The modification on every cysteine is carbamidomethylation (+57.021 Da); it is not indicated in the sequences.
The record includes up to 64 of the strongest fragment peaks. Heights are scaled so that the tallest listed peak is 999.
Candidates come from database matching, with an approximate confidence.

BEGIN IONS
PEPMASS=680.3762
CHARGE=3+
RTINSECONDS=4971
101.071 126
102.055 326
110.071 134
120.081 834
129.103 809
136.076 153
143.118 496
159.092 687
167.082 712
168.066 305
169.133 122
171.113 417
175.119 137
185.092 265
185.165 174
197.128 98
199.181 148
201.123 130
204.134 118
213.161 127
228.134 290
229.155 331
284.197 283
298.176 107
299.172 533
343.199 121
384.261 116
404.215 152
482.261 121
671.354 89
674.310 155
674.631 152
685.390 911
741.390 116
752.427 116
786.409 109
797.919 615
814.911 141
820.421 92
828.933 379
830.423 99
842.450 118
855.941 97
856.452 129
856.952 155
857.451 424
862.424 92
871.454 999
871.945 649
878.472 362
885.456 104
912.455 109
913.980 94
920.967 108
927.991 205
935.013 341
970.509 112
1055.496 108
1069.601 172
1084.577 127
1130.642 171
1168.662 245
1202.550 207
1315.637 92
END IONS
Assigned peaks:
* 204.134 = y2 +GK
* 404.215 = y4 +AE
* 685.390 = y7 +PAI
* 343.199 = y7^2+
* 1084.577 = y10 +NVW
* 671.354 = y12^2+ +EK
* 828.933 = y15^2+ +SEV
* 878.472 = y16^2+ +V
* 935.013 = y17^2+ +I
* 171.113 = b2 +AV
* 284.197 = b3 +I
* 1069.601 = b10
* 1168.662 = b11 +V
* 129.103 = y1-H2O
* 820.421 = y15-NH3^2+
* 143.118 = a2
* 482.261 = PAIAE internal
* 102.055 = imm. E
* 159.092 = imm. W
Leading candidate: AVIVSEVEKNVWPAIAEGK
Estimated probability: 99%
Modifications: none
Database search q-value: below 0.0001
Observed mass: 2038.107 Da

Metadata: Experimental condition: material: tempeh; extract: SDS lysate, S-Trap tryptic peptides. The protease here was trypsin. Instrument: Orbitrap Exploris 480; fragmentation: HCD.